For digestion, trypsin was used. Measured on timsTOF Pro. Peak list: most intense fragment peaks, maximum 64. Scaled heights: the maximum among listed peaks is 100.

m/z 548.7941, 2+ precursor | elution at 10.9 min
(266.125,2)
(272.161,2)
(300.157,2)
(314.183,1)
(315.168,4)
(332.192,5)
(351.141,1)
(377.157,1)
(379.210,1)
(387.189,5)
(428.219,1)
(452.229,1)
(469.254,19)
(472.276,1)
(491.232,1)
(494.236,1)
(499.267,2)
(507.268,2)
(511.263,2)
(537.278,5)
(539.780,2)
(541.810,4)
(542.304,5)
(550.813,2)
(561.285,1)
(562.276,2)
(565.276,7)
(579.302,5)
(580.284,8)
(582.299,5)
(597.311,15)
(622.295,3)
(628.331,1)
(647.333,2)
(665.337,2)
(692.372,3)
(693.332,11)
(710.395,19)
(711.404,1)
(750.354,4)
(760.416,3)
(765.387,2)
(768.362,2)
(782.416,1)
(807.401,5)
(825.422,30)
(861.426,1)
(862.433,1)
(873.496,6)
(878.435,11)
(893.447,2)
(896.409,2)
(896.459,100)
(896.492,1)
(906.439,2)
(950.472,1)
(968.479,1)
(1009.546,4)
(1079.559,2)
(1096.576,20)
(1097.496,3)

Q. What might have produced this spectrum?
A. SIADIQHQGK - near certain, 99%

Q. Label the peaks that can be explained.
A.
- y8, 896.459
- y7, 825.422
- precursor, 1096.576
- y6, 710.395
- y4, 469.254
- y5, 597.311
- y5-NH3, 580.284
- b4, 387.189
- y3, 332.192
- y9, 1009.546
- y3-NH3, 315.168
- b8, 893.447
- int QH, 266.125
- int IQHQ, 507.268
- precursor-H2O²⁺, 539.780
- b7, 765.387
- int IAD, 300.157
- b3, 272.161
- b9, 950.472
- y4-NH3, 452.229
- y6 isotope, 711.404
- b6, 628.331
- int DIQH, 494.236
- y3-H2O, 314.183
- int IQH, 379.210